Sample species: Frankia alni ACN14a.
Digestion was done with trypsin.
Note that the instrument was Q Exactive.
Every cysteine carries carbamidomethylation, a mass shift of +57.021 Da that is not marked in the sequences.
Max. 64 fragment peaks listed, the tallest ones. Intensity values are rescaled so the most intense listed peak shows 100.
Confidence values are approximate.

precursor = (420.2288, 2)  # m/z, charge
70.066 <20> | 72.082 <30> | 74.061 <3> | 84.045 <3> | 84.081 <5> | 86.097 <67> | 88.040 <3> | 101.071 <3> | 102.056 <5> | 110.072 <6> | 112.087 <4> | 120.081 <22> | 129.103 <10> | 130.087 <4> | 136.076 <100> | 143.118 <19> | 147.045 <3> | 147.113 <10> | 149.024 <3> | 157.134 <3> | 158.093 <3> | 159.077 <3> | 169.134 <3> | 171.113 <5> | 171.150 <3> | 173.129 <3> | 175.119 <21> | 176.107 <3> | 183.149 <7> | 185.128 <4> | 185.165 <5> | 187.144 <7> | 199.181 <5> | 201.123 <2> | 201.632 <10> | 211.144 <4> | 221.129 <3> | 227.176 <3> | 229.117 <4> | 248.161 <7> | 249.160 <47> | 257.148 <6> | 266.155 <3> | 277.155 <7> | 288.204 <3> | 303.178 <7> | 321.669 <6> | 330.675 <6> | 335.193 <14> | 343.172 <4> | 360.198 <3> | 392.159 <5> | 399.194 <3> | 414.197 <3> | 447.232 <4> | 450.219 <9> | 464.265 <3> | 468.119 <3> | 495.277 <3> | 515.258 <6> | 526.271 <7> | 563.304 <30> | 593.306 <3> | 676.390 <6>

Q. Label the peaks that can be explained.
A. 147.113 [y(1)+ +K]; 248.161 [y(2)+ +T]; 335.193 [y(3)+ +S]; 450.219 [y(4)+ +D]; 563.304 [y(5)+ +L]; 676.390 [y(6)+ +L]; 277.155 [b(2)+ +YL]; 129.103 [y(1)-H2O+]; 130.087 [y(1)-NH3+]; 249.160 [a(2)+]; 199.181 [internal LL-CO]; 201.123 [internal LD-CO]; 227.176 [internal LL]; 229.117 [internal LD]; 74.061 [immonium T]; 84.081 [immonium K-NH3]; 86.097 [immonium L/I]; 88.040 [immonium D]; 136.076 [immonium Y]

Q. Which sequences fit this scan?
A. YLLDSTK, very high, 99%

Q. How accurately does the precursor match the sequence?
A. The calculated m/z is 420.2291, so the error is -0.7 ppm.

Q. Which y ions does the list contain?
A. y1, y2, y3, y4, y5 and y6.

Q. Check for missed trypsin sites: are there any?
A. None.

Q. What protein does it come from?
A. dTDP-glucose 4,6-dehydratase (strE, Q0RH42), residues 281 to 287.